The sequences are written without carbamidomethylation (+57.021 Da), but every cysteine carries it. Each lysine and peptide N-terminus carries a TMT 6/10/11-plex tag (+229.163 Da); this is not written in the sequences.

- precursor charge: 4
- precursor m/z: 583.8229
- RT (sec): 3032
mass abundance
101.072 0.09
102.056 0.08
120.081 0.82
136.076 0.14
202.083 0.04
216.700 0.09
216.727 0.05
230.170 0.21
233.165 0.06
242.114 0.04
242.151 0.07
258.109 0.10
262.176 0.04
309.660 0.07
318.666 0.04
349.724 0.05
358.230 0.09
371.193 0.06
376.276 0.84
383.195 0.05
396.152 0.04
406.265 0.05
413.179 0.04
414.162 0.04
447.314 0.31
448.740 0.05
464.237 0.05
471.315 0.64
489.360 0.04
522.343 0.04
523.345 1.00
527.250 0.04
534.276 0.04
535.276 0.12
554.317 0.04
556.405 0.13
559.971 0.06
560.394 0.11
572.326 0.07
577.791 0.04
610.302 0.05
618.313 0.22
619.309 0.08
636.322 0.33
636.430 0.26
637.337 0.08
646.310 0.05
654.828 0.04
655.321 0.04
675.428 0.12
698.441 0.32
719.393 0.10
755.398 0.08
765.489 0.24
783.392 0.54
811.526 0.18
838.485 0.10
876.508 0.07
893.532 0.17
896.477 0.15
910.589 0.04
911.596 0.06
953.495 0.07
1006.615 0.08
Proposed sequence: M[Oxidation]SATFIGNSTAIQELFK (moderate); or MSSTFIGNSTAIQELFK (very low); or M[Oxidation]ASTFIGNSTAIQELFK (very low)
Different peptides fit this precursor.
Neutral mass: 2331.262 Da
Fragment ions under the best match:
101.072,Q immonium
102.056,E immonium
120.081,F immonium
202.083,NS internal
230.170,whole tag
242.151,IQ internal
258.109,QE internal
262.176,y(2)^2
371.193,IQE internal
376.276,y(1)
464.237,b(2)
523.345,y(2)
535.276,b(3)
572.326,b(4)-CH4SO
618.313,b(4)-H2O
636.322,b(4)
636.430,y(3)
719.393,b(5)-CH4SO
755.398,a(5)
783.392,b(5)
876.508,y(5)-NH3
893.532,y(5)
896.477,b(6)
953.495,b(7)
1006.615,y(6)

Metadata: The specimen is from Rattus norvegicus. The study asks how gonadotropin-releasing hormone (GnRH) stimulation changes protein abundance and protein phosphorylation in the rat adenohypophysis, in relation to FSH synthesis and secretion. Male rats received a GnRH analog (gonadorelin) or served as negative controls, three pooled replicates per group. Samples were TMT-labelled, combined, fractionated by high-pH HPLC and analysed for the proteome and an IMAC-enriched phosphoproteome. The peptides come from proteins digested with trypsin. For these measurements the instrument was Q Exactive HF and fragmentation was done by HCD.